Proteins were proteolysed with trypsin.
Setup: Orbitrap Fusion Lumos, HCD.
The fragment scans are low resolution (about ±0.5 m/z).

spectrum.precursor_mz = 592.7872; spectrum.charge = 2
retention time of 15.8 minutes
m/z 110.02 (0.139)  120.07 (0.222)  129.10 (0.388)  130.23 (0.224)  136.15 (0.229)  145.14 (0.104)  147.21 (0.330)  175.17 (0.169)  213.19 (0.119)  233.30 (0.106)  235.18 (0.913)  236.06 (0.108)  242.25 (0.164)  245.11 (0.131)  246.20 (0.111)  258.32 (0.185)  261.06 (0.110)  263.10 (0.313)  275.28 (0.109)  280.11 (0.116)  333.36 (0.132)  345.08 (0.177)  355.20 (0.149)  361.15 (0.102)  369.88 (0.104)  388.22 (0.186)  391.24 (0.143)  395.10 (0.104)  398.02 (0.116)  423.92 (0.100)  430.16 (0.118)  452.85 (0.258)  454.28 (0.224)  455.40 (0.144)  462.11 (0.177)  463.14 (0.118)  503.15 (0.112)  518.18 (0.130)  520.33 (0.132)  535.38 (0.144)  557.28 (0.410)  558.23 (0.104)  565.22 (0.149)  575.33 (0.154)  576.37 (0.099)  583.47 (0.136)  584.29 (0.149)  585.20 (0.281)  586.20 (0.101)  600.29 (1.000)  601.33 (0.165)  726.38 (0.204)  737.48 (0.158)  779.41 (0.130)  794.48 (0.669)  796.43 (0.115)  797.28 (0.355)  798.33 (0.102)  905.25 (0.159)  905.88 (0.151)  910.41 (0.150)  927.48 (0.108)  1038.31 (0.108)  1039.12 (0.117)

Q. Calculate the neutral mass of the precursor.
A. From (m/z − 1.00728) × 2 we get 1183.560 Da.

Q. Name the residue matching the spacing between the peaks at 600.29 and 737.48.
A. Gap of 137.19 observed, consistent with residue mass 137.06 for histidine (H).

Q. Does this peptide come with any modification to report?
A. No modification to report.

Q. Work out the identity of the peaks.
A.
147.21: y1 +K
275.28: y2 +Q
388.22: y3 +L
503.15: y4 +D
600.29: y5 +P
737.48: y6 +H
794.48: y7 +G
535.38: y9^2+ +FQ
263.10: b2 +DF
391.24: b3 +Q
585.20: b5 +GH
797.28: b7 +PD
910.41: b8 +L
129.10: y1-H2O
245.11: b2-H2O
430.16: b4-H2O
235.18: a2
110.02: H immonium
120.07: F immonium
586.20: b5 isotope
601.33: y5 isotope
798.33: b7 isotope

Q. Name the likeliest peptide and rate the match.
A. DFQGHPDLQK
Match probability: 99%